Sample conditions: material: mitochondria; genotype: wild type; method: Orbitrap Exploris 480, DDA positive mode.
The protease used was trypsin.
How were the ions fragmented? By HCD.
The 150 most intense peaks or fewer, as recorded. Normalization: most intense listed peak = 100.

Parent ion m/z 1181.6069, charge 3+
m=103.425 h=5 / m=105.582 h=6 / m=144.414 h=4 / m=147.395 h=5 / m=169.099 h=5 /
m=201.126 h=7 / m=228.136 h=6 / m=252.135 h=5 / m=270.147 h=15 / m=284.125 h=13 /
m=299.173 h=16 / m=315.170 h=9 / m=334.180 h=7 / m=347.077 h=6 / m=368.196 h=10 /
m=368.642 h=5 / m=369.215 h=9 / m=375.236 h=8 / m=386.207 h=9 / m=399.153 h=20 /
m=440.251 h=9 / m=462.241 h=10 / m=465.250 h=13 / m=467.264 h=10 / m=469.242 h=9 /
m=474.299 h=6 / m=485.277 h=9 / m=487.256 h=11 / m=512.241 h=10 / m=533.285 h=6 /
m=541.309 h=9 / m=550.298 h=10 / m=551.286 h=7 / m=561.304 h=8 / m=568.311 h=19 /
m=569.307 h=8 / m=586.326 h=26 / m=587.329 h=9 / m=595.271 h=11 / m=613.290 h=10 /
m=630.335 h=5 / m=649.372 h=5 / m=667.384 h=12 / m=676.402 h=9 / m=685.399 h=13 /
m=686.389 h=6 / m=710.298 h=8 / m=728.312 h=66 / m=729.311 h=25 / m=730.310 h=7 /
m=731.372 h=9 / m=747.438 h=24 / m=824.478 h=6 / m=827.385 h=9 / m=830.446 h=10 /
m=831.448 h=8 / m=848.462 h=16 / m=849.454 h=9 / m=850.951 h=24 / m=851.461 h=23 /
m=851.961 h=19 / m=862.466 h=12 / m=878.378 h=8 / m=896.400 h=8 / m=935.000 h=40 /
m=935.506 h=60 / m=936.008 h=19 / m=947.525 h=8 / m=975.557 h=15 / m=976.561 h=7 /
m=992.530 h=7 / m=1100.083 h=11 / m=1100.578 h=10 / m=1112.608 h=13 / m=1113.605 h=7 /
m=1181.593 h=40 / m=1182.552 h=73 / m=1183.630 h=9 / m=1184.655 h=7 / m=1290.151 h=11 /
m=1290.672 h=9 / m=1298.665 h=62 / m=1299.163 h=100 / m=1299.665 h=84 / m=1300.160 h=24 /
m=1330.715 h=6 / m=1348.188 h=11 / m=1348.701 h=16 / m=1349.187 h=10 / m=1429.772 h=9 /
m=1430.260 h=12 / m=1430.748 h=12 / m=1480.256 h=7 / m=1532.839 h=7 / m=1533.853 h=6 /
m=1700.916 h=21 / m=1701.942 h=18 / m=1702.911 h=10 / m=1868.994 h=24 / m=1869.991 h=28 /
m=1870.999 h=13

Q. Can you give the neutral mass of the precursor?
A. 3541.799 Da. Working: subtract the proton mass 1.00728 from the m/z, then multiply by 3.

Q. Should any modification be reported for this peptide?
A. No, nothing to report.

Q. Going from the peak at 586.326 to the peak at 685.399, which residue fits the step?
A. Spacing 99.073 -> valine (V), residue mass 99.068.

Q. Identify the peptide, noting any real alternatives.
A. VTSVQAVYVPADDLTDPAPATTFAHLDATTVLSR (0.99)

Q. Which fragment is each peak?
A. 169.099 internal-PA, 201.126 b2, 228.136 internal-VQ, 270.147 b3-H2O, 284.125 internal-PAD, 299.173 internal-VQA, 315.170 internal-SVQ, 334.180 internal-AVY, 369.215 b4-H2O, 375.236 y3, 386.207 internal-SVQA, 399.153 internal-PADD, 474.299 y4, 512.241 internal-PADDL, 568.311 b6-H2O, 586.326 b6, 587.329 b6 isotope, 667.384 b7-H2O, 676.402 y6, 685.399 b7, 747.438 y7, 830.446 b8-H2O, 831.448 b8-H2O isotope, 848.462 b8, 850.951 y16++, 862.466 y8, 935.000 y18++, 935.506 y18++ isotope, 936.008 y18++ 2nd isotope, 947.525 b9, 975.557 y9, 976.561 y9 isotope, 992.530 y19++, 1112.608 y10, 1113.605 y10 isotope, 1183.630 y11, 1290.151 y25-NH3++, 1298.665 y25++, 1299.163 y25++ isotope, 1299.665 y25++ 2nd isotope, 1300.160 y25++ 3rd isotope, 1330.715 y12, 1348.188 y26++, 1348.701 y26++ isotope, 1532.839 y14, 1533.853 y14 isotope, 1700.916 y16, 1868.994 y18, 1869.991 y18 isotope, 1870.999 y18 2nd isotope

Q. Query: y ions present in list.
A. y3, y4, y6, y7, y8, y9, y10, y11, y12, y14, y16, y18, y19, y25 and y26.